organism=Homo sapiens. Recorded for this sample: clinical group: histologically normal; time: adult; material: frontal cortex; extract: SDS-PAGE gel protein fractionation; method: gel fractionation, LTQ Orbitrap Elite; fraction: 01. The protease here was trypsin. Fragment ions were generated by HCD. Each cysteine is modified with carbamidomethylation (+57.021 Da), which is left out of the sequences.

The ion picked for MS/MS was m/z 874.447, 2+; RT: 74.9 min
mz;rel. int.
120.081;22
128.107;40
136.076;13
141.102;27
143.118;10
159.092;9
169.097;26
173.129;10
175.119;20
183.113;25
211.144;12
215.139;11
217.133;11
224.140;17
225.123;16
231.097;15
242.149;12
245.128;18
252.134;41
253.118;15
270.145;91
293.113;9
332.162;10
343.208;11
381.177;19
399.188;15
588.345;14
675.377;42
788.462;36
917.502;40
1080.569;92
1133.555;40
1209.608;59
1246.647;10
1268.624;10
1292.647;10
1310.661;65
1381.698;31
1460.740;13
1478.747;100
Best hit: (+42.01)-LNPATEYEISLNSVR
P(correct): 0.99
PTMs: acetylation on the N-terminus
From protein: Tenascin-R (TNR, Q92752)
Location: 923-937
Organism: Homo sapiens
Annotated peaks:
- a1, 128.107
- immonium Y, 136.076
- int PA-28, 141.102
- int PA, 169.097
- y1, 175.119
- int TE, 231.097
- a2, 242.149
- b2-18, 252.134
- b2-17, 253.118
- b2, 270.145
- int EY, 293.113
- y3-18, 343.208
- int PATE, 399.188
- y5, 588.345
- y6, 675.377
- y7, 788.462
- y8, 917.502
- y9, 1080.569
- y10, 1209.608
- y11-18, 1292.647
- y11, 1310.661
- y12, 1381.698
- y13-18, 1460.740
- y13, 1478.747